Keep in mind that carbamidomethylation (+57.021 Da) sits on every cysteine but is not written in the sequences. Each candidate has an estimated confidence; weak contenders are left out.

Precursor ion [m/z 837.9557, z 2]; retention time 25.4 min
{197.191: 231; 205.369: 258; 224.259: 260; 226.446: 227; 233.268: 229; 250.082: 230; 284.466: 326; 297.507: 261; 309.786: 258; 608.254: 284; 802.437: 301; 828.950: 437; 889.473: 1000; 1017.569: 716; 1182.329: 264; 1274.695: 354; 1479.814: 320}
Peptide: LATDEKKSDALISGAR (confidence 90%)
Elemental formula: C70H123N21O26
Theoretical neutral mass: 1673.8948 Da
Precursor mass error: +1.2 ppm
Matched intensity: 47%
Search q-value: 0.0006
Observed mass: 1673.897 Da
Fragment ions:
{197.191: 231 [unassigned]; 205.369: 258 [unassigned]; 224.259: 260 [unassigned]; 226.446: 227 [unassigned]; 233.268: 229 [unassigned]; 250.082: 230 [unassigned]; 284.466: 326 [unassigned]; 297.507: 261 [unassigned]; 309.786: 258 [unassigned]; 608.254: 284 [unassigned]; 802.437: 301 [y8]; 828.950: 437 [prec-H2O++]; 889.473: 1000 [y9]; 1017.569: 716 [y10]; 1182.329: 264 [unassigned]; 1274.695: 354 [y12]; 1479.814: 320 [unassigned]}

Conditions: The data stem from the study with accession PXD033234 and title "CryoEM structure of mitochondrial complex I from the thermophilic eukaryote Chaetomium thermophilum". The sample was prepared from Thermochaetoides thermophila. Experimental condition: material: purified mitochondrial complex I. Enzyme used for proteolysis: trypsin. Instrument: Orbitrap Fusion Lumos; fragmentation: HCD.